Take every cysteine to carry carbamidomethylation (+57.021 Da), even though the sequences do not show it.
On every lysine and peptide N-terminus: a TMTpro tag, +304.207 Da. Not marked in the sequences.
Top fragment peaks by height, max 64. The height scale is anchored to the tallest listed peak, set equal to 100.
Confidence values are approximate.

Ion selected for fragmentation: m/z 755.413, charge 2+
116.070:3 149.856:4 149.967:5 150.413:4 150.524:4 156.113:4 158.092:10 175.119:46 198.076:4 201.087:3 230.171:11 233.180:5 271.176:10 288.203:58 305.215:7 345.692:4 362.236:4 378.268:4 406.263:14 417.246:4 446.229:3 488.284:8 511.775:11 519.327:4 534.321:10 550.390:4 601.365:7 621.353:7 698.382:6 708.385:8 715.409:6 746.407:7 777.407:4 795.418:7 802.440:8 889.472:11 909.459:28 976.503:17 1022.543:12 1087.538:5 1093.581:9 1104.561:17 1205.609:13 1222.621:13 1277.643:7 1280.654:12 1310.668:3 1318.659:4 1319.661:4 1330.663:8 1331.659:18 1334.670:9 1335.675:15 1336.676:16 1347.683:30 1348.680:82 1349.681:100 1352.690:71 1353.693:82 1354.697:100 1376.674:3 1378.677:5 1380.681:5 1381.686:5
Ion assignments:
- y1 +R, 175.119
- y2 +L, 288.203
- y3 +E, 417.246
- y4 +A, 488.284
- y5 +L, 601.365
- y6 +N, 715.409
- y7 +S, 802.440
- y8 +S, 889.472
- y9 +S, 976.503
- y10 +Q, 1104.561
- b1 +T, 406.263
- b2 +Q, 534.321
- b3 +S, 621.353
- b4 +S, 708.385
- b5 +S, 795.418
- b6 +N, 909.459
- b7 +L, 1022.543
- b8 +A, 1093.581
- b9 +E, 1222.621
- y1-NH3, 158.092
- y2-NH3, 271.176
- y6-NH3, 698.382
- y10-NH3, 1087.538
- b5-H2O, 777.407
- a1, 378.268
- parent-H2O++, 746.407
- intact tag, 305.215
ID: TQSSSNLAELR (99%)
Molecular formula: C56[13C]7H109N17[15N]2O23 | Calculated monoisotopic mass: 1508.8119 Da | Bonds covered: 10 of 10 | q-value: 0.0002 | From protein: Phosphatidylinositol 3-kinase regulatory subunit alpha (PIK3R1, P27986) | Protein's organism: Homo sapiens | Residues the ladder does not order: none

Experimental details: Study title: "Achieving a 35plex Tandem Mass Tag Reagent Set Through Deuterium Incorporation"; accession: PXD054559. The sample was prepared from Homo sapiens. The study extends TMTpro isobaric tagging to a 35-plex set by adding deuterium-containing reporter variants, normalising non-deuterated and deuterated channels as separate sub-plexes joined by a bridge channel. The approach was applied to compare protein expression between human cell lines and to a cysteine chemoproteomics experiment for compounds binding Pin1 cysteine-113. Conditions of this sample: material: cells. Protease used: trypsin. Peptide fragmentation: HCD.